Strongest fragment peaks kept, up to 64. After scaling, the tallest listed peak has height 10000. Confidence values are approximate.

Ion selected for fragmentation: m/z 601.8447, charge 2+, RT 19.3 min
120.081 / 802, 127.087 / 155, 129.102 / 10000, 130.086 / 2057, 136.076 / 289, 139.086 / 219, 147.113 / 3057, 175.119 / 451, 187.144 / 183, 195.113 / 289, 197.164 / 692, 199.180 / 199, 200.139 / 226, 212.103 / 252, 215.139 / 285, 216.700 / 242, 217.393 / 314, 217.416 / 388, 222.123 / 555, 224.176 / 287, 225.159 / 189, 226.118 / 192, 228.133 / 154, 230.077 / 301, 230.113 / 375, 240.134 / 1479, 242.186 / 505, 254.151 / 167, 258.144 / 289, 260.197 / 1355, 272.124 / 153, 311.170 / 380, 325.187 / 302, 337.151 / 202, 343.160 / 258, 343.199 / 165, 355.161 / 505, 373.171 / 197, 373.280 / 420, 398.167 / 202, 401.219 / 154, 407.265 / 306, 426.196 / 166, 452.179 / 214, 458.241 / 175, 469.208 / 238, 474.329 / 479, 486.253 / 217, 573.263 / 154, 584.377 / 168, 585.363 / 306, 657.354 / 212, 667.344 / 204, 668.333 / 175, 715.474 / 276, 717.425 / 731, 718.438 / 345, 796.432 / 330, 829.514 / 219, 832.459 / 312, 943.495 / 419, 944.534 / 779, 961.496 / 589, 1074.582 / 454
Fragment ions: 147.113 -> y1 +K, 260.197 -> y2 +L, 407.265 -> y3 +F, 717.425 -> y6 +GPK[Formyl], 832.459 -> y7 +D, 961.496 -> y8 +E, 1074.582 -> y9 +L, 242.186 -> b2 +KL, 486.253 -> b4 +ED, 943.495 -> b8, 129.102 -> y1-H2O, 130.086 -> y1-NH3, 224.176 -> b2-H2O, 225.159 -> b2-NH3, 311.170 -> GPK[Formyl] internal, 401.219 -> PK[Formyl]F internal, 426.196 -> DGPK[Formyl] internal, 458.241 -> GPK[Formyl]F internal, 120.081 -> immonium F
Proposed sequence: KLEDGPK[Formyl]FLK
Conf.: probable
Modifications: formylation on K7
Monoisotopic mass: 1201.6707 Da
Mass error: +3.5 ppm
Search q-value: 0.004
Species: Mus musculus
Measured neutral mass: 1201.675 Da
Looks chimeric with: EKDNIQTLLK [z=2] - 258.144 -> b2, 373.171 -> b3, 373.280 -> y3, 474.329 -> y4, 715.474 -> y6, 829.514 -> y7, 944.534 -> y8

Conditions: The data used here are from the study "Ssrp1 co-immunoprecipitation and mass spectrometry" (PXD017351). Material from Mus musculus was analysed. The study asks how the histone H2A/H2B chaperone FACT silences endogenous retroviruses in mouse embryonic stem cells. To find Ssrp1 interaction partners, HA-tagged Ssrp1 was immunoprecipitated from mouse embryonic stem cells and compared with cells expressing the HA tag alone. Recorded for this sample: strain: E14 embryonic stem cells; material: cells; treatment: control: 3HA tag only (empty pCAG-3HA); extract: anti-HA immunoprecipitation. Enzyme: trypsin. Peptides were fragmented with HCD and the spectra were recorded on Q Exactive.